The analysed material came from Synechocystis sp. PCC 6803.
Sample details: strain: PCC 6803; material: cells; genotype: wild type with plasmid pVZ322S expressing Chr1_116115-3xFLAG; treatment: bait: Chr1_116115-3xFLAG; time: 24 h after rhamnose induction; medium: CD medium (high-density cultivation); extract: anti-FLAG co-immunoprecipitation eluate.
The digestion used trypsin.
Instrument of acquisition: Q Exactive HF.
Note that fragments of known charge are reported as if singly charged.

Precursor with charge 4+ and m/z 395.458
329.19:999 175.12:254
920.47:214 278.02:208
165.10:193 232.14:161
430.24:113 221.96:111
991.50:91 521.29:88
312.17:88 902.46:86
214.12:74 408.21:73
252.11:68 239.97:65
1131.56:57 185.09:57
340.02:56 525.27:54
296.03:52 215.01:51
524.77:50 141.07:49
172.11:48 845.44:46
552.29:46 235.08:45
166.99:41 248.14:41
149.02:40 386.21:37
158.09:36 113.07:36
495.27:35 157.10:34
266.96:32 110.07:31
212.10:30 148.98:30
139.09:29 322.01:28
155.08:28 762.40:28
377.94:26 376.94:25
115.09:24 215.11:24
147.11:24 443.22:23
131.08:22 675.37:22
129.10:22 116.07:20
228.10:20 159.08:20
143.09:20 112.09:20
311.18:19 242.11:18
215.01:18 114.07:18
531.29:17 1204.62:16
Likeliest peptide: NHRLPGSTGAGTTPGR
Probability correct: 0.99
Formula: C64H107N25O22 | Monoisotopic mass: 1577.8023 Da | Intensity explained: 68% | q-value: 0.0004 | Protein: Large ribosomal subunit protein uL3 (rplC, P73320) | Position in protein: 140-155 | Organism: Synechocystis sp. | Precursor neutral mass: 1577.803 Da | Order not shown by the fragments: N1-H2, P5-G6, T8-G9
Peak annotations: 110.07 -> immonium H | 112.09 -> immonium R-NH3 | 131.08 -> TG-CO internal | 141.07 -> TG-H2O internal | 155.08 -> PG internal | 158.09 -> y1-NH3 | 159.08 -> TG internal | 165.10 -> y3++ | 175.12 -> y1 | 215.11 -> y2-NH3 | 232.14 -> y2 | 235.08 -> b2-NH3 | 242.11 -> PGS internal | 252.11 -> b2 | 311.18 -> y3-H2O | 312.17 -> y3-NH3 | 329.19 -> y3 | 408.21 -> b3 | 430.24 -> y4 | 521.29 -> b4 | 524.77 -> b11++ | 525.27 -> b11++ 13C | 531.29 -> y5 | 675.37 -> b6 | 762.40 -> b7 | 845.44 -> b8-H2O | 902.46 -> b9-H2O | 920.47 -> b9 | 991.50 -> b10 | 1131.56 -> b12-H2O